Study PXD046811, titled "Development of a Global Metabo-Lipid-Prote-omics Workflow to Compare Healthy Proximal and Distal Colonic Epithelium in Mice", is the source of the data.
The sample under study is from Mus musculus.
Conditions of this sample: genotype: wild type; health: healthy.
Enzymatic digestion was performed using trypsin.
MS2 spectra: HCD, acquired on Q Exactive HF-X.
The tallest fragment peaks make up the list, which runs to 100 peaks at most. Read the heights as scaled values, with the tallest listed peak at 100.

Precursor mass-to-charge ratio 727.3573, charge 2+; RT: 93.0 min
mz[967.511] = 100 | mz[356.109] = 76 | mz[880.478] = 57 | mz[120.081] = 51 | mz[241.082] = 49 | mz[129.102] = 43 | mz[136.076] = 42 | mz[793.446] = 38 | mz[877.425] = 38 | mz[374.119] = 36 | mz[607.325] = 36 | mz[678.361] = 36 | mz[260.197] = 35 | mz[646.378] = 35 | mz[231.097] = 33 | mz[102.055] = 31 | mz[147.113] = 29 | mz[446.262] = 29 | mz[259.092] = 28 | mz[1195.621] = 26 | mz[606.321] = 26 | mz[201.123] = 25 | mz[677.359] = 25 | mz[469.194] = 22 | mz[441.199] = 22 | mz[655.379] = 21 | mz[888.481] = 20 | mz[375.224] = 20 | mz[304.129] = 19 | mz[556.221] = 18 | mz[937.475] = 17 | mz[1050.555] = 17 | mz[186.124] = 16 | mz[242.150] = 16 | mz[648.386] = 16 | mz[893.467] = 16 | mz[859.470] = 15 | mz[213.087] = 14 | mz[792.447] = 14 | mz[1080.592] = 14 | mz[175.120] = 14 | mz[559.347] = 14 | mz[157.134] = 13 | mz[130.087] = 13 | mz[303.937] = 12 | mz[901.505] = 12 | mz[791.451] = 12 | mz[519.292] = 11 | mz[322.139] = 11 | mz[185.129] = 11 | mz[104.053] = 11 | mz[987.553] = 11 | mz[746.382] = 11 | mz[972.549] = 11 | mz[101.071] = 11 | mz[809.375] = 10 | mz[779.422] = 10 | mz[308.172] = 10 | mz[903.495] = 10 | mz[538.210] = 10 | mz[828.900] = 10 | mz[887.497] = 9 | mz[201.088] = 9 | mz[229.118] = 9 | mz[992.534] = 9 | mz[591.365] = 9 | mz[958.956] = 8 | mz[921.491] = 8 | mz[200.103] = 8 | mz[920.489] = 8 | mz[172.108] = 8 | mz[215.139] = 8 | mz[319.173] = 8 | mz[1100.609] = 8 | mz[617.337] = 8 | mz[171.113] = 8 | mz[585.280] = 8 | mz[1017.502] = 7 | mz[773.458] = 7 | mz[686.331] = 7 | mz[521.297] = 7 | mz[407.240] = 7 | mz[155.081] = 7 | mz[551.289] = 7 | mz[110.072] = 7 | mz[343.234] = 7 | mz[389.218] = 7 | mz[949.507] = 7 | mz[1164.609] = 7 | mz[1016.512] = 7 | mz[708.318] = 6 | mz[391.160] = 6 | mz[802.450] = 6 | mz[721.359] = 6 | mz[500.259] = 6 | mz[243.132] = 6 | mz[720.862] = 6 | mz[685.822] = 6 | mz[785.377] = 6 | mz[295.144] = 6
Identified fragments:
y1 +K: 147.113
y2 +L: 260.197
y3 +D: 375.224
y4 +A: 446.262
y5 +I: 559.347
y6 +S: 646.378
y7 +F: 793.446
y8 +S: 880.478
y9 +S: 967.511
y10 +L: 1080.592
y11 +D: 1195.621
b2 +EE: 259.092
b3 +D: 374.119
y1-18: 129.102
y1-17: 130.087
y9-18: 949.507
b2-18: 241.082
b3-18: 356.109
b4-18: 469.194
b5-18: 556.221
a1: 102.055
a2: 231.097
int(IA-28): 157.134
int(IA): 185.129
int(LS): 201.123
int(DL): 229.118
int(SSF-18): 304.129
int(SSF): 322.139
imm F: 120.081
Possible peptides: {"EEDLSSFSIADLK": 0.99}
Modified residues: none; Molecular formula: C63H100N14O25; Calculated mass: 1452.6984 Da; Precursor mass error: +1.1 ppm; Share of listed intensity explained: 51%; Bond coverage: 11 of 12; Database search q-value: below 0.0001; Source protein: Leukotriene A-4 hydrolase (Lta4h, P24527); Taxon: Mus musculus
Another precursor seems to contribute: GIALQLLEAQAATR (2+), giving b2 171.113, y1 175.120, b3 242.150, y6 617.337, y7 746.382, y8 859.470, y9 972.549, y10 1100.609